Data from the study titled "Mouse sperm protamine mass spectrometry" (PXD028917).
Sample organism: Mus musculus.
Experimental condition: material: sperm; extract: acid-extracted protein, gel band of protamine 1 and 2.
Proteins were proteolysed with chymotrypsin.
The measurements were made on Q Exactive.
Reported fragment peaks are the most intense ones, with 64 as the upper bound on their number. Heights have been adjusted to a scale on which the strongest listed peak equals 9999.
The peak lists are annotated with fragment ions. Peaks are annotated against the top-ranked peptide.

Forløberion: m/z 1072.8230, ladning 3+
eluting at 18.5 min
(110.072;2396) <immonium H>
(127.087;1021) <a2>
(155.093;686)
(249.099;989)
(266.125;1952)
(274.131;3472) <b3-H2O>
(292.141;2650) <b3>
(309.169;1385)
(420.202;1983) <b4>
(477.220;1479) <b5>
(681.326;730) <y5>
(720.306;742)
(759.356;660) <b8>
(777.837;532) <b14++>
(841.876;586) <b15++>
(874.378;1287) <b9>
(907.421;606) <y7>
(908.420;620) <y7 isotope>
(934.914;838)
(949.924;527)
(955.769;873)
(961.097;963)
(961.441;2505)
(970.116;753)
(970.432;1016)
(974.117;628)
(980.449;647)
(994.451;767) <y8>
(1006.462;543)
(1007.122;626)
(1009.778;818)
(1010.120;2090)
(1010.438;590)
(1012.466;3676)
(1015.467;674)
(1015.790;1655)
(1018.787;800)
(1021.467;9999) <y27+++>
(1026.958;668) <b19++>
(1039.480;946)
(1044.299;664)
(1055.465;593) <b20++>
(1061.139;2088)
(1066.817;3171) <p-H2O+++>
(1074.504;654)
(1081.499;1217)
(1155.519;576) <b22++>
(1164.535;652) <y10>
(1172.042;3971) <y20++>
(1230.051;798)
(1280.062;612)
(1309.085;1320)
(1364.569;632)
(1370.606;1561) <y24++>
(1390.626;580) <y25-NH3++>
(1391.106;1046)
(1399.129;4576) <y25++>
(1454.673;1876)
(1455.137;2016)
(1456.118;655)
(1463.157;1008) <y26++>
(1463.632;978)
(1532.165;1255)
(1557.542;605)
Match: GPHQGPGQDHEREEQGQGQGLSPERVEDY
Estimated confidence: 0.90
Close rivals: none
PTMs: none; Molecular formula: C132H198N44O51; Explained intensity: 52%; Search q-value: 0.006; Precursor neutral mass: 3215.447 Da; Order taken from the database: G1-P2, P6-Q8, H10-E14, G16-Q19, P23-E24, R25-Y29